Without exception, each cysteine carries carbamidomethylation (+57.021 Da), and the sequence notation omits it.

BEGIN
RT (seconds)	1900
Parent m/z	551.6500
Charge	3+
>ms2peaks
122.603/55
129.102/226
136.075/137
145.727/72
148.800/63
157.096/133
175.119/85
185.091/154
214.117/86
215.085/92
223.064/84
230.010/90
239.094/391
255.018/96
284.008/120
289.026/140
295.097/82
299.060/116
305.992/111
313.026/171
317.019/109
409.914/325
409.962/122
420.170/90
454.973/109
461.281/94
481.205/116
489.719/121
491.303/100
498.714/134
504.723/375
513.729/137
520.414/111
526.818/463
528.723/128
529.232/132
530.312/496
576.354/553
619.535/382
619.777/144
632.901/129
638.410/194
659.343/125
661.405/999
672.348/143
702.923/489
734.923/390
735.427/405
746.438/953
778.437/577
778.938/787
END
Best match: PSM[Oxidation]GLVANTKPIRPR (confidence 0.90)
Modified residues: oxidation on M3
Formula: C71H125N23O20S
Calculated monoisotopic mass: 1651.9192 Da
Mass error: +5.4 ppm
Source protein: Monocarboxylate transporter 1 (SLC16A1, P53985)
Residues: 314-328
Residues whose order the peaks leave open: N8-K10, P11-P14
Explained peaks: 175.119: y1 | 638.410: y5 | 491.303: y8(2+) | 526.818: y9(2+) | 576.354: y10(2+) | 632.901: y11(2+) | 661.405: y12(2+) | 734.923: y13(2+) | 778.437: y14(2+) | 185.091: b2 | 702.923: y13-CH4SO(2+) | 746.438: y14-CH4SO(2+) | 157.096: a2 | 530.312: precursor-CH4SO(3+) | 735.427: y13(2+)+i | 778.938: y14(2+)+i

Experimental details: Sample species: Homo sapiens. The proteins were cleaved with trypsin. MS/MS fragmentation: HCD.